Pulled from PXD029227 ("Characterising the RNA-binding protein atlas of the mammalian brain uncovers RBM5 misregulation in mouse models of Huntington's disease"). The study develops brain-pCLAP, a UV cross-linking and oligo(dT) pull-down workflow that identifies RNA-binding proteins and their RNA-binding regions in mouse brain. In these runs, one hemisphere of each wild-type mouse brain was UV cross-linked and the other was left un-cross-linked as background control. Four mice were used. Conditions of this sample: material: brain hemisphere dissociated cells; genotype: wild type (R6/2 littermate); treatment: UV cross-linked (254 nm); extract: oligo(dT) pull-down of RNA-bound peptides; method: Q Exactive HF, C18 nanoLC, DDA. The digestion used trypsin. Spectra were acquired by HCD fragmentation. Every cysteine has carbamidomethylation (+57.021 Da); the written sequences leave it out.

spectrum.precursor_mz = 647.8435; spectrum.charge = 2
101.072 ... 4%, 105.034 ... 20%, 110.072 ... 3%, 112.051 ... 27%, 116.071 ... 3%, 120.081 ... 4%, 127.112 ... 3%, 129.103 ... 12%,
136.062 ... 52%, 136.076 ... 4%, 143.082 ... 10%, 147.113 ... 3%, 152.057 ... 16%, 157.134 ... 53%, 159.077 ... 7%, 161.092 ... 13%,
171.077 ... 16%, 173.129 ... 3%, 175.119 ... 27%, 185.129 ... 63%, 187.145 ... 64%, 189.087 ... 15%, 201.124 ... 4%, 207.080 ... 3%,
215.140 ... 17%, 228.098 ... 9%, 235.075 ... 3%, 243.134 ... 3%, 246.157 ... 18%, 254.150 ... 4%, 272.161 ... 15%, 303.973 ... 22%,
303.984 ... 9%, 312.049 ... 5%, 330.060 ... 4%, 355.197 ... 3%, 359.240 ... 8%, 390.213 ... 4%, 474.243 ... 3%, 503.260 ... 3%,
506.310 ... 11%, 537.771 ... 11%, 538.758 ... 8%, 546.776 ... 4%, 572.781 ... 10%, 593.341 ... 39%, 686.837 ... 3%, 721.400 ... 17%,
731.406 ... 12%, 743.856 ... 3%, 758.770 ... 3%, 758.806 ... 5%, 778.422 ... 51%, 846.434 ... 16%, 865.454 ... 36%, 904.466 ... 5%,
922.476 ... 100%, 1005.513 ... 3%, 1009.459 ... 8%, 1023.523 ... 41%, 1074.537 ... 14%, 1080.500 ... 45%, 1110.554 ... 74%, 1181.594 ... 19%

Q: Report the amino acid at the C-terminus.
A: That is arginine (R).

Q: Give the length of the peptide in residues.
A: Residues: 13.

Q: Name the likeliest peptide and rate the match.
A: LASTGSGQSFLAR
Confidence: near certain

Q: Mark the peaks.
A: {"y1": 175.119, "y2": 246.157, "y3": 359.240, "y4": 506.310, "y5": 593.341, "y6": 721.400, "y7": 778.422, "y8": 865.454, "y9": 922.476, "y10": 1023.523, "y11": 1110.554, "y12": 1181.594, "b2": 185.129, "b3": 272.161, "y9-H2O": 904.466, "y10-H2O": 1005.513, "y10-H2O++": 503.260, "y11-H2O++": 546.776, "b3-H2O": 254.150, "b4-H2O": 355.197, "a2": 157.134, "internal AS": 159.077, "internal ST-CO": 161.092, "internal ST-H2O": 171.077, "internal ST": 189.087, "Q immonium": 101.072, "F immonium": 120.081}

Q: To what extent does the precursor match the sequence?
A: The m/z calculates to 647.8411, so the error is +3.7 ppm.

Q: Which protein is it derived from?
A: Protein Hook homolog 3 (Hook3, Q8BUK6), residues 685 to 697.